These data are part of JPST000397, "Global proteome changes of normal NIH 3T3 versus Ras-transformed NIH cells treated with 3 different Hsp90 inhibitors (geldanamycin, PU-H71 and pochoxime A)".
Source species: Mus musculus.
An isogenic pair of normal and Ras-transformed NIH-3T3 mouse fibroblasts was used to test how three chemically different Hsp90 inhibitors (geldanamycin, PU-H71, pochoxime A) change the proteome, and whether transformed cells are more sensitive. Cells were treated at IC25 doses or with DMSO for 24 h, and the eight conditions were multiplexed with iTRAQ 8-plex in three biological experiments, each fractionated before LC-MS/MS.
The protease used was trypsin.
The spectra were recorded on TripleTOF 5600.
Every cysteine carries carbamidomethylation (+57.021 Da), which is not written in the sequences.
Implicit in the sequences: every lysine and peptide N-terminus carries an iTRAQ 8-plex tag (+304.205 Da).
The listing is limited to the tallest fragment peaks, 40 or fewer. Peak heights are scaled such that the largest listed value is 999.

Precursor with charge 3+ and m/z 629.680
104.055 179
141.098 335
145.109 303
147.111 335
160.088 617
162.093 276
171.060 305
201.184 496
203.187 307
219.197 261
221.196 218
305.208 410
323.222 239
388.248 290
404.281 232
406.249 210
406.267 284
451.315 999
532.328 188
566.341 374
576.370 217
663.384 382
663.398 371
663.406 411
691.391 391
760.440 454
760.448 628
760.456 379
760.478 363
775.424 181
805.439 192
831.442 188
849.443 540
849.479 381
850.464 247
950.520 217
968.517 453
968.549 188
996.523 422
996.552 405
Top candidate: TLGDTGFMPPDK (near certain)
Modifications: only the fixed ones
Chemical formula: C70[13C]14H135N19[15N]2O25S
Intensity explained: 32%
Backbone bonds with an ion: 9 of 11
From protein: Serine/threonine-protein phosphatase PGAM5, mitochondrial (Pgam5, Q8BX10)
Species: Mus musculus
Observed mass: 1886.018 Da
What each peak is: imm(M) at 104.055; b1 at 406.267; y1 at 451.315; y2 at 566.341; b3 at 576.370; y3 at 663.398; b4 at 691.391; y4 at 760.448; b6-H2O at 831.442; b6 at 849.479; b7 at 996.523